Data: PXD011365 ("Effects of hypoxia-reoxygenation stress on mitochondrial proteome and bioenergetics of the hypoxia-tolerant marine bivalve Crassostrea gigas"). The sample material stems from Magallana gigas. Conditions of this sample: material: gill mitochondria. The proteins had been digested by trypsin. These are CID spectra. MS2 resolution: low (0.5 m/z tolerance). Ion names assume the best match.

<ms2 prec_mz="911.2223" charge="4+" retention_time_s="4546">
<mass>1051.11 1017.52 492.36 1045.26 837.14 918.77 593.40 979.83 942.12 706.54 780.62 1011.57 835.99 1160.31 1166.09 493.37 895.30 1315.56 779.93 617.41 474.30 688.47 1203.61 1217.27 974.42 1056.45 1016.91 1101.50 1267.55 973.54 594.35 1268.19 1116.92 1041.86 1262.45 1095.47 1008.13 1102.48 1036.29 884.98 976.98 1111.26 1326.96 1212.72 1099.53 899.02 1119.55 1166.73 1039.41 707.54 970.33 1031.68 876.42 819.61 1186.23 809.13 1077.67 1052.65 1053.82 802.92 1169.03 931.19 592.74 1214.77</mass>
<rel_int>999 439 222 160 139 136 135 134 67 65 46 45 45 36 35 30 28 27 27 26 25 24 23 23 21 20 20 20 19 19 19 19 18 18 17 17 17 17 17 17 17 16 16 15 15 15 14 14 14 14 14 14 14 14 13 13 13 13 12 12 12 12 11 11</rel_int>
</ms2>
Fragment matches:
y4 492.36
y5 593.40
y6 706.54
b10 1056.45
b14^2+ 780.62
b15^2+ 837.14
b16^2+ 918.77
b26^3+ 979.83
b27^3+ 1017.52
b28^3+ 1051.11
y4-H2O 474.30
y6-H2O 688.47
b21-H2O^2+ 1203.61
b28-H2O^3+ or b28-NH3^3+ 1045.26
y4 isotope 493.37
y5 isotope 594.35
y6 isotope 707.54
Candidate peptides:
#1 TGGLHSFEQVKDIFLYPEQFSVENGLLTPTFK, probability 99%
Formula: C170H253N39O50
Calculated monoisotopic mass: 3640.8454 Da
Error: +4.0 ppm
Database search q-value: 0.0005